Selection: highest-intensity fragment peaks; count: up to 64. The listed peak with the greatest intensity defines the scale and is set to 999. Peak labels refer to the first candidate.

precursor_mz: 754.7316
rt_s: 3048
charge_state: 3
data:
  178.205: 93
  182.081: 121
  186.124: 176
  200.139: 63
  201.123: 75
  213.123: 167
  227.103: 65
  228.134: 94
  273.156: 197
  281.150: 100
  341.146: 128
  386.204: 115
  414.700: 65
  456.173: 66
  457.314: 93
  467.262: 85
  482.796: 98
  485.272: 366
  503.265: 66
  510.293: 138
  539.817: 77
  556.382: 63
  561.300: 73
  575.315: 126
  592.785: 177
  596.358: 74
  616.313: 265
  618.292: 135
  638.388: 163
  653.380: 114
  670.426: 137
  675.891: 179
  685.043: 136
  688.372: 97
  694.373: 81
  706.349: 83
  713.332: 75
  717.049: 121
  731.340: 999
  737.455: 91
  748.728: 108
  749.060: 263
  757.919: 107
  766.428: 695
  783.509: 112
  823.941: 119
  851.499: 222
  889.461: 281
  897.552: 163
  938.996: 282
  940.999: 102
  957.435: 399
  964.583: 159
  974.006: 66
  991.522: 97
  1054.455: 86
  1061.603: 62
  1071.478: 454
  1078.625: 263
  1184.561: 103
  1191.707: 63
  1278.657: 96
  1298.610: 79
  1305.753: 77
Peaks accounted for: 182.081 = y1, 281.150 = y2, 510.293 = y4, 638.388 = y5, 737.455 = y6, 851.499 = y7, 964.583 = y8, 482.796 = y8^2, 1078.625 = y9, 539.817 = y9^2, 1191.707 = y10, 596.358 = y10^2, 1305.753 = y11, 653.380 = y11^2, 766.428 = y13^2, 823.941 = y14^2, 889.461 = y15^2, 938.996 = y16^2, 717.049 = y19^3, 386.204 = b4, 485.272 = b5, 616.313 = b6, 731.340 = b7, 414.700 = b8^2, 957.435 = b9, 1071.478 = b10, 1184.561 = b11, 592.785 = b11^2, 1298.610 = b12, 706.349 = b13^2, 940.999 = b17^2, 991.522 = b18^2, 1061.603 = y9-NH3, 757.919 = y13-NH3^2, 467.262 = b5-H2O, 713.332 = b7-H2O, 1054.455 = b10-NH3, 748.728 = p-H2O^3, 749.060 = p-NH3^3, 186.124 = int. GK, 200.139 = int. NL-CO, 201.123 = int. TV, 227.103 = int. PE, 228.134 = int. NL, 273.156 = int. SGK, 341.146 = int. PEN, 456.173 = int. DPEN, 457.314 = int. VKKT
Proposed peptides:
1) [+42.0106]-ASGKVMDPENLNLNVKKTVY 0.99
Molecular formula: C99H164N26O32S | Monoisotopic mass: 2261.1726 Da | Precursor mass error: +0.2 ppm | Intensity explained: 82% | Bonds covered: 17 of 19 | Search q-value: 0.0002 | Species: Physcomitrium patens | Precursor neutral mass: 2261.173 Da

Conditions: The biological source of the sample is Physcomitrium patens. Sample details: material: gametophore; extract: endogenous peptides. The peptides were analyzed without enzymatic digestion. Instrument: Q Exactive HF; fragmentation: HCD.